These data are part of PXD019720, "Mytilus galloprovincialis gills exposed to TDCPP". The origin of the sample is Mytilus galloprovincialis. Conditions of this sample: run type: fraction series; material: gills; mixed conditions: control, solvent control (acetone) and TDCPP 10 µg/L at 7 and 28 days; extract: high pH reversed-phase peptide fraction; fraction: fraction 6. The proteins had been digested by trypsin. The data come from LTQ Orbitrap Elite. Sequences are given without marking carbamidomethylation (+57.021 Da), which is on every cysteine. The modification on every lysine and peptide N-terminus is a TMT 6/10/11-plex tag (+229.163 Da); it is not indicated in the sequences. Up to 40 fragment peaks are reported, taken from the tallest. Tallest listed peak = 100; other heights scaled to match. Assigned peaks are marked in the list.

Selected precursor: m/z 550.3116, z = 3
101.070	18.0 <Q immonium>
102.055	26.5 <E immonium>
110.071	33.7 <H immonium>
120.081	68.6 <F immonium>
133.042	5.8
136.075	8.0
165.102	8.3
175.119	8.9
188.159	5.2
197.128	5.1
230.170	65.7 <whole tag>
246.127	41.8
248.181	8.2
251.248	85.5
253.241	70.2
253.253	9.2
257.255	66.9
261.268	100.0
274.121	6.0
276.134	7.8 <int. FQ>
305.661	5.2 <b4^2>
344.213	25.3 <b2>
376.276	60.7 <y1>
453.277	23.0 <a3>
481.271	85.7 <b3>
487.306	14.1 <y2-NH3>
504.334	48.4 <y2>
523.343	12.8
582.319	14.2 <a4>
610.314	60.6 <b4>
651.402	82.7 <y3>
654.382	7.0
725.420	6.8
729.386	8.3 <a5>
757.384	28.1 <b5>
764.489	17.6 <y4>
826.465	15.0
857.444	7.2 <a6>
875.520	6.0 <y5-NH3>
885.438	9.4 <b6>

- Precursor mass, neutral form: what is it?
  1647.913 Da, where the mass equals 3 times (m/z − 1.00728).

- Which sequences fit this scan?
  1) GGHEFQIFQK (prob. 0.99)

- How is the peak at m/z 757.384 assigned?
  The ion observed at m/z 757.384 is b5. It represents the first 5 residues (GGHEF), charge 1+.

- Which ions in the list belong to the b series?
  b2, b3, b4, b5 and b6.

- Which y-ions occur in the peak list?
  y1, y2, y3 and y4.

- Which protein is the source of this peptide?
  3-phosphoinositide-dependent protein kinase 1 (MGAL_10B078445, A0A8B6HLU0), residues 233 to 242.